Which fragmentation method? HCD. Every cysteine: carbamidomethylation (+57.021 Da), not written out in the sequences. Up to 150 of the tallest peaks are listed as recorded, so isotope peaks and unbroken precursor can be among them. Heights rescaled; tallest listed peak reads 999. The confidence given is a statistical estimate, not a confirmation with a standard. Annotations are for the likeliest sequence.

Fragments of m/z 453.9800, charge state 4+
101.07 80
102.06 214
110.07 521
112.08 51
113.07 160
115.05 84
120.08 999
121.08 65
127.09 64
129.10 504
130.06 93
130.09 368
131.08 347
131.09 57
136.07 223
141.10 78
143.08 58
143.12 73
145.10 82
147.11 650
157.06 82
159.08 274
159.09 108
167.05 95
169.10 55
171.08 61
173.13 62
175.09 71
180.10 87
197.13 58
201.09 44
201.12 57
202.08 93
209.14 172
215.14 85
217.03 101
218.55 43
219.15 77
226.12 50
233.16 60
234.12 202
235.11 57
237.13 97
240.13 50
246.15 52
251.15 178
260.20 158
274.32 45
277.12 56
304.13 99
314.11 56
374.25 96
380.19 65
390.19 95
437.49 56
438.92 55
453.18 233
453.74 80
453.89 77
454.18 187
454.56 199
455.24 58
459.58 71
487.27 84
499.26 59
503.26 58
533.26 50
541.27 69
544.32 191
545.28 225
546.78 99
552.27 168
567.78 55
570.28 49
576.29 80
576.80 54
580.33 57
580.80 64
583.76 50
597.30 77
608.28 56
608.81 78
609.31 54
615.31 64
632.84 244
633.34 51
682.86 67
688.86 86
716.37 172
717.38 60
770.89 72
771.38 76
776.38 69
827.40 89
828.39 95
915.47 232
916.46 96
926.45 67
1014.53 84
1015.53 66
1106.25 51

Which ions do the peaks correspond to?
ion	m/z
y1	147.11
y2	260.20
y4	544.32
y6	716.37
y8	915.47
y9	1014.53
y10++	576.29
y11++	632.84
y13++	770.89
b2	159.08
y1-H2O	129.10
y1-NH3	130.09
y7-NH3	827.40
y9-NH3++	499.26
y10-NH3++	567.78
y12-NH3++	688.86
a2	131.08
int. SN	202.08
int. HV-CO	209.14
int. HV	237.13
int. LH	251.15
int. FE	277.12
int. ELH	380.19
imm Q	101.07
imm E	102.06
imm H	110.07
imm F	120.08
imm F iso1	121.08
y1-NH3 iso1	131.09
y11++ iso1	633.34
y6 iso1	717.38
y8 iso1	916.46
y9 iso1	1015.53

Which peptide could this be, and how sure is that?
- ASNFELHVAQGDHFIK (0.99)

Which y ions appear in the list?
y1, y2, y4, y6, y8, y9, y10, y11 and y13.